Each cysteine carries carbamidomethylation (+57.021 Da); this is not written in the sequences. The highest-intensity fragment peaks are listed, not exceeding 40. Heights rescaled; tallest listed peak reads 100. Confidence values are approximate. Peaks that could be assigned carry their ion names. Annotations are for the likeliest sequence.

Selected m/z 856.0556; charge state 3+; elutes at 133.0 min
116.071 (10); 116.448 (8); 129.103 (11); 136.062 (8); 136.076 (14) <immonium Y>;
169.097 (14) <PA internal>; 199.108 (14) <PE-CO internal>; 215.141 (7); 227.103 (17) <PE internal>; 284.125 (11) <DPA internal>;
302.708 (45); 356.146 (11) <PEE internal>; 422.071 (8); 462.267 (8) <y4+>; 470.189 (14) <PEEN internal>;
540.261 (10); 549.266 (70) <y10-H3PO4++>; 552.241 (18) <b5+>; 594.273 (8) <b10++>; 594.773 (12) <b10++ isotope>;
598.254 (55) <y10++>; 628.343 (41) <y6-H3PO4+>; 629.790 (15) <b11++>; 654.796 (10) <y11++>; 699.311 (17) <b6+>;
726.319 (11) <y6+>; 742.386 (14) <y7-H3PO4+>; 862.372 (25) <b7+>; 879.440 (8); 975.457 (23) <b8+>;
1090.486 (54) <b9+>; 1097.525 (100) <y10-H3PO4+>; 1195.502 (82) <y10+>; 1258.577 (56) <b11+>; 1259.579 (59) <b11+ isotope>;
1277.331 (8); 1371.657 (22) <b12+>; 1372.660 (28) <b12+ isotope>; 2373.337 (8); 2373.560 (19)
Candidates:
#1 DEGHLFYIDPAIPEENPS[+79.9663]LSSR (85%)
#2 DEGHLFYIDPAIPEENPSLSS[+79.9663]R (10%)
#3 DEGHLFYIDPAIPEENPSLS[+79.9663]SR (5%)
Modifications: phosphorylation on S18 | Theoretical neutral mass: 2565.1425 Da | Share of listed intensity explained: 84% | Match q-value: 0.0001 | Protein match: Diacylglycerol lipase-alpha (DAGLA, Q9Y4D2) | Protein positions: 816-837 | Organism: Homo sapiens

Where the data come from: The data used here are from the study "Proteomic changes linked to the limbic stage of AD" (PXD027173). Origin (species): Homo sapiens. Sample details: material: brain tissue, hippocampal formation; clinical group: Alzheimer's disease (Braak stage III-IV); extract: Fe(III)-IMAC phosphopeptide enrichment. The peptides come from proteins digested with trypsin. The spectra come from Q Exactive HF, and fragmentation was by HCD.